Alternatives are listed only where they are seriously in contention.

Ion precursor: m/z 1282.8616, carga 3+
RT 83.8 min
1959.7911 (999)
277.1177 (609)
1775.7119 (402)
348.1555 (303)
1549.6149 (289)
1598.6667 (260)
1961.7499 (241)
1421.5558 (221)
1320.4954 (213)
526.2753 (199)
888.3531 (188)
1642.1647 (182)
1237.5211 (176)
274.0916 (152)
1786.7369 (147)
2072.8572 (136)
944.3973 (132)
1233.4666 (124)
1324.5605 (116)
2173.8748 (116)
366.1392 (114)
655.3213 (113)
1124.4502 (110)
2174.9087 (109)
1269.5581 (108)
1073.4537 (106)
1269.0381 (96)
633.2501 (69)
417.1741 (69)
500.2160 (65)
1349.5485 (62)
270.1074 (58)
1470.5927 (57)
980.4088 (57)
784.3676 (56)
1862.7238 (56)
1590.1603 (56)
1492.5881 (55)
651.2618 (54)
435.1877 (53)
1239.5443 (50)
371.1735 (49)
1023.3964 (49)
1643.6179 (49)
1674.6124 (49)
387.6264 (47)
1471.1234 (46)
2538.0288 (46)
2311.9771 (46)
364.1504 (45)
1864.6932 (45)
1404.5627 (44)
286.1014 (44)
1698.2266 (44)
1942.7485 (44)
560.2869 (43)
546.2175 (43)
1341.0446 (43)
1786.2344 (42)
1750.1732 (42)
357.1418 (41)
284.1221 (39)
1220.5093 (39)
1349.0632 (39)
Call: FEASESPC[+57.0215]LEC[+57.0215]PEHTLPSPEGATSC[+57.0215]EC[+57.0215]EEGFFR
Reliability: very high, 99%
Modifications: carbamidomethylation on C8, carbamidomethylation on C11, carbamidomethylation on C25 and carbamidomethylation on C27 | Mass error: +1.0 ppm | Intensity explained: 72% | Bonds covered: 23 of 32 | Protein match: Ephrin type-A receptor 2 (EPHA2, P29317) | Protein's organism: Homo sapiens | Order not shown by the fragments: F1-E2, P7-E10, E13-H14, P19-E20, G30-R33
Marked peaks: y4 = 526.2753, y5 = 655.3213, y6 = 784.3676, y7 = 944.3973, y8 = 1073.4537, y9 = 1233.4666, y10 = 1320.4954, y11 = 1421.5558, y12 = 1492.5881, y13 = 1549.6149, y15 = 1775.7119, y15 2+ = 888.3531, y16 = 1862.7238, y17 = 1959.7911, y17 2+ = 980.4088, y18 = 2072.8572, y19 = 2173.8748, y21 2+ = 1220.5093, y22 2+ = 1269.0381, y23 2+ = 1349.0632, y27 2+ = 1598.6667, y28 2+ = 1642.1647, b2 = 277.1177, b3 = 348.1555, b4 = 435.1877, b6 = 651.2618, y17-NH3 = 1942.7485, y24-H2O 2+ = 1404.5627, y27-NH3 2+ = 1590.1603, b4-H2O = 417.1741, b5-H2O = 546.2175, b6-H2O = 633.2501, internal-PEG = 284.1221, internal-PC[+57.0215]L = 371.1735, internal-PC[+57.0215]LE = 500.2160

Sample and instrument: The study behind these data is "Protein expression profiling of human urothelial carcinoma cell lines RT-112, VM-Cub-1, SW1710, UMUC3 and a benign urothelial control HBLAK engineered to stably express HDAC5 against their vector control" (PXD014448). The sample derives from Homo sapiens. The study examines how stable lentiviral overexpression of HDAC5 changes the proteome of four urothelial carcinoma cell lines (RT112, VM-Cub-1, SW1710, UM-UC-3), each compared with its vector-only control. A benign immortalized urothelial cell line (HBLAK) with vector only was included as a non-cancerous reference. Recorded for this sample: strain: HBLAK; material: cultured cells; genotype: empty vector control; health: benign urothelial; medium: CnT-Prime epithelial culture medium. Digestion of the proteins employed trypsin. Spectra were recorded on Q Exactive using HCD fragmentation.